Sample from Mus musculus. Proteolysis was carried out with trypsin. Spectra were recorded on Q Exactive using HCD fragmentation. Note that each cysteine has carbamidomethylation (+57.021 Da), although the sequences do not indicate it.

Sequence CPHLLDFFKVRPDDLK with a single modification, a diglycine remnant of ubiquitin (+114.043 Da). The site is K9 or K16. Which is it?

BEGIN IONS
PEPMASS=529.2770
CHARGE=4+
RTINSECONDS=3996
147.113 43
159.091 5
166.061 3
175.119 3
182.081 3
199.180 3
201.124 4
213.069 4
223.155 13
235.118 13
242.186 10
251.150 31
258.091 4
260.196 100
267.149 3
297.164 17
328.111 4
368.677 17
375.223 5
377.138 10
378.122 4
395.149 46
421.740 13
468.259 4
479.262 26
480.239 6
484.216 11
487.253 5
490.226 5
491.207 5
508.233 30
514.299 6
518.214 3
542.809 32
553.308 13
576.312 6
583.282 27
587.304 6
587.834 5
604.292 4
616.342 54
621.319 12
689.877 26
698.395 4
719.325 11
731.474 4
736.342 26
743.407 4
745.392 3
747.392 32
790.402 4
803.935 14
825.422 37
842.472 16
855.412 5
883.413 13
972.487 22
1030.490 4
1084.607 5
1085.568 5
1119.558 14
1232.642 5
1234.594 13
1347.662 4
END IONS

y1 at 147.113, y2 at 260.196 and y7 at 842.472 can be matched with the modification on K9, but not with it on K16. The answer is K9, corresponding to CPHLLDFFK(gg)VRPDDLK.

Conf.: confident
Ion assignments:
y2: 260.20
y9²⁺: 616.34
b3: 395.15
y1: 147.11
y11²⁺: 747.39
y8²⁺: 542.81
int(HL): 251.15
b4: 508.23
b6: 736.34
int(HLLD): 479.26
y10²⁺: 689.88
b6²⁺: 368.68
y7: 842.47
y12²⁺: 803.94
y7²⁺: 421.74
b7: 883.41
int(HL-CO): 223.16
int(PH): 235.12
b5: 621.32
int(RPDD): 484.22
y2-H2O: 242.19
b3-H2O: 377.14
int(PHLLD): 576.31
y5: 587.30
a4: 480.24
a7: 855.41
y8: 1084.61
y3: 375.22
b4-H2O: 490.23
y6: 743.41
int(PDD): 328.11
b2: 258.09
int(VRPD): 468.26
b8: 1030.49